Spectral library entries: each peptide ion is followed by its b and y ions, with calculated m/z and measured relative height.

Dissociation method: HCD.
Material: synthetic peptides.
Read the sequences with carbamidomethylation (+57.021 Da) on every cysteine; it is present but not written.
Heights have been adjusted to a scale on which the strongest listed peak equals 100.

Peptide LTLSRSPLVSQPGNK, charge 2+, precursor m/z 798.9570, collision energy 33
147.113:7 = y1
215.139:4 = b2
261.156:13 = y2
318.177:5 = y3
415.230:100 = y4
434.766:1 = b8++
484.300:3 = b9++
527.816:2 = b10++
543.289:2 = y5
571.356:6 = b5
591.833:1 = y11++
591.846:1 = b11++
630.321:15 = y6
635.349:1 = y12++
658.388:6 = b6
691.891:2 = y13++
729.389:4 = y7
742.415:2 = y14++
755.441:1 = b7
868.525:12 = b8
967.594:27 = b9
1054.625:12 = b10
1182.684:70 = b11
1269.691:2 = y12
1336.758:4 = b13
1450.801:5 = b14

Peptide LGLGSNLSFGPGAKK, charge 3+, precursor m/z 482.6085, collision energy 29
147.113:9 = y1
171.113:19 = b2
250.663:4 = y5++
275.208:3 = y2
279.174:4 = y6++
284.197:3 = b3
352.708:5 = y7++
396.224:2 = y8++
403.266:1 = y4
452.766:2 = y9++
500.319:11 = y5
509.788:6 = y10++
542.293:8 = b6
553.304:9 = y11++
557.341:21 = y6
581.814:53 = y12++
638.356:35 = y13++
655.377:4 = b7
666.867:100 = y14++
704.409:20 = y7
742.409:3 = b8
791.441:28 = y8
904.525:5 = y9
1018.568:3 = y10
1162.621:3 = y12

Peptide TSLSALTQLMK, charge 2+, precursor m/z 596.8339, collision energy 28
147.113:12 = y1
189.087:34 = b2
278.153:9 = y2
302.171:6 = b3
389.203:7 = b4
391.237:7 = y3
402.736:1 = y7++
446.252:1 = y8++
460.240:3 = b5
502.794:10 = y9++
519.296:7 = y4
546.310:1 = y10++
573.324:2 = b6
620.344:33 = y5
674.372:1 = b7
733.428:37 = y6
802.430:1 = b8
804.465:45 = y7
891.497:100 = y8
915.515:1 = b9
1004.581:37 = y9
1046.555:1 = b10
1091.613:5 = y10

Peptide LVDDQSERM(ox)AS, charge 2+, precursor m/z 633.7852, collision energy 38
106.050:5 = y1
177.087:5 = y2
213.160:100 = b2
324.122:4 = y3
328.187:21 = b3
412.682:1 = y7++
443.214:10 = b4
472.228:5 = b8++
480.223:20 = y4
545.745:3 = b9++
571.272:1 = b5
577.243:1 = y10++
609.266:16 = y5
696.298:47 = y6
824.357:28 = y7
939.384:27 = y8
943.448:5 = b8
1054.411:94 = y9
1090.483:10 = b9
1153.479:14 = y10

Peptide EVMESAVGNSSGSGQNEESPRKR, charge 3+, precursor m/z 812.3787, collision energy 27
175.119:4 = y1
229.118:17 = b2
360.159:5 = b3
489.201:5 = b4
647.271:6 = b6
716.350:8 = y13++
759.866:14 = y14++
803.360:14 = b8
816.888:15 = y15++
845.399:100 = y16++
894.933:47 = y17++
930.451:25 = y18++
973.967:58 = y19++
1038.489:31 = y20++
1104.009:35 = y21++

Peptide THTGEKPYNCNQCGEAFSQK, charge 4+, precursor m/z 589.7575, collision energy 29
147.113:10 = y1
239.114:45 = b2
255.140:4 = y4++
275.171:7 = y2
290.658:3 = y5++
327.664:3 = b6++
340.162:9 = b3
362.203:40 = y3
396.842:2 = b10+++
397.183:2 = b4
434.856:12 = b11+++
457.722:15 = b8++
463.705:11 = y8++
477.542:29 = b12+++
509.272:43 = y4
514.743:17 = b9++
526.226:13 = b5
530.886:6 = b13+++
580.309:88 = y5
594.759:22 = b10++
651.780:38 = b11++
654.321:7 = b6
709.352:33 = y6
715.810:39 = b12++
766.373:100 = y7
795.825:6 = b13++
824.336:8 = b14++
888.857:8 = b15++
914.437:4 = b8
924.375:5 = b16++
926.404:37 = y8
1028.480:3 = b9
1054.462:2 = y9

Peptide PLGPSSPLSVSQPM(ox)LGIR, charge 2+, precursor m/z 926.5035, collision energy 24
175.119:14 = y1
211.144:10 = b2
268.166:17 = b3
288.203:2 = y2
345.224:12 = y3
452.250:12 = b5
458.309:5 = y4
539.282:41 = b6
605.344:2 = y5
657.366:15 = y12++
700.882:4 = y13++
702.397:59 = y6
749.419:16 = b8
792.924:35 = y15++
821.435:90 = y16++
830.455:13 = y7
836.451:10 = b9
877.977:12 = y17++
917.487:100 = y8
935.520:18 = b10
1016.556:18 = y9
1022.552:6 = b11
1103.588:27 = y10
1150.610:14 = b12
1216.672:5 = y11
1313.725:67 = y12
1400.757:10 = y13
1487.789:5 = y14
1584.841:5 = y15
1641.863:7 = y16
1677.888:4 = b17

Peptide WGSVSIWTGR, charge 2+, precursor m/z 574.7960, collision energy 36
175.119:12 = y1
232.140:10 = y2
244.108:22 = b2
331.140:23 = b3
333.188:22 = y3
519.267:63 = y4
632.352:27 = y5
719.383:100 = y6
818.452:31 = y7
905.484:53 = y8
962.505:80 = y9

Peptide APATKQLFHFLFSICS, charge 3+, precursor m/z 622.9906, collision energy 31
106.050:34 = y1
169.097:13 = b2
240.134:7 = b3
266.081:85 = y2
429.248:3 = b8++
469.277:3 = b5
497.777:14 = b9++
571.311:36 = b10++
627.853:53 = b11++
701.388:38 = b12++
744.904:100 = b13++
801.446:6 = b14++
857.488:11 = b8
994.547:5 = b9

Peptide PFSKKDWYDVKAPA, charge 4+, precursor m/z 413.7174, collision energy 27
187.108:100 = y2
245.128:11 = b2
258.145:17 = y3
352.192:8 = b6++
386.240:43 = y4
389.854:22 = b9+++
485.308:14 = y5
489.254:71 = b12+++
521.605:16 = b13+++
584.277:37 = b9++
600.335:13 = y6
633.811:22 = b10++
697.859:14 = b11++